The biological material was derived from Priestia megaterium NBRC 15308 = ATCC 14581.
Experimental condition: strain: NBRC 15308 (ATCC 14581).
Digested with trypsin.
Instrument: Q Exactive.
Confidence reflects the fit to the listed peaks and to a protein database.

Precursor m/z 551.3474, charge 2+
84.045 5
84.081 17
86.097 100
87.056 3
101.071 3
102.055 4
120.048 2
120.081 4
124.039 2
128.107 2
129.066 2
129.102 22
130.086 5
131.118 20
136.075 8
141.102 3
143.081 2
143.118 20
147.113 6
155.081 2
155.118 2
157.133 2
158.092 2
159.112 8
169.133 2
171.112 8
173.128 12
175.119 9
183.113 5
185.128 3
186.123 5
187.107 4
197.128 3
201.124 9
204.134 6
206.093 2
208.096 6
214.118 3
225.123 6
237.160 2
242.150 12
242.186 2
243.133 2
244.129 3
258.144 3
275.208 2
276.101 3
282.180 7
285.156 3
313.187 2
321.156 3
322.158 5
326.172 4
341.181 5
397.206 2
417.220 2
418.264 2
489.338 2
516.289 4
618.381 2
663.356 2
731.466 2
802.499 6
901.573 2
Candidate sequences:
- ISVALETLKK | 99%
Chemical formula: C50H92N12O15 | Monoisotopic mass: 1100.6805 Da | Error: -0.2 ppm | Matched intensity: 52% | Bonds covered: 7 of 9 | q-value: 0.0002 | Measured neutral mass: 1100.680 Da
Fragment annotation:
y1 147.113
y2 275.208
y4 489.338
y5 618.381
y6 731.466
y7 802.499
y8 901.573
b2 201.124
y1-18 129.102
y1-17 130.086
b2-18 183.113
b3-18 282.180
a2 173.128
internal SVA 258.144
immonium E-18 84.045
immonium K-17 84.081
immonium L/I 86.097
immonium E 102.055